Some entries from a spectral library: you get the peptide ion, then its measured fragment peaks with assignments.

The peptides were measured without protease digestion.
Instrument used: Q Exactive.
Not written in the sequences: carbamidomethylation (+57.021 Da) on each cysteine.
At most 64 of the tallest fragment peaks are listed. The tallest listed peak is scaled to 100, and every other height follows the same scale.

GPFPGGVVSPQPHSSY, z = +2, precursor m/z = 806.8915
(155.082,87) <b2>
(166.062,5)
(169.134,10)
(184.109,4)
(197.128,9)
(207.125,7) <PH-CO internal>
(212.103,36) <PGG internal>
(225.099,4) <HS internal>
(229.118,6)
(235.119,37) <PH internal>
(248.309,4)
(283.140,8)
(283.177,38)
(300.779,5)
(302.150,20) <b3>
(311.172,44) <PGGV internal>
(325.187,5)
(382.245,8)
(398.167,16)
(410.241,26) <PGGVV internal>
(411.377,5)
(415.193,18)
(479.258,6)
(493.205,9) <y4>
(497.272,18) <PGGVVS internal>
(503.189,6)
(505.255,8)
(513.247,7) <b6>
(522.269,8)
(547.263,5) <PQPHS internal>
(554.237,7)
(572.246,15) <y5-H2O>
(579.279,6) <y11^2+>
(590.258,100) <y5>
(656.319,31) <y13^2+>
(711.380,6) <b8>
(722.383,10)
(734.330,6)
(744.635,6)
(749.323,7)
(815.368,60) <y7>
(902.400,52) <y8>
(1001.471,36) <y9>
(1158.558,8)
(1214.584,23) <y12>
(1293.624,7) <y13-H2O>
(1311.635,65) <y13>
P(correct): 99%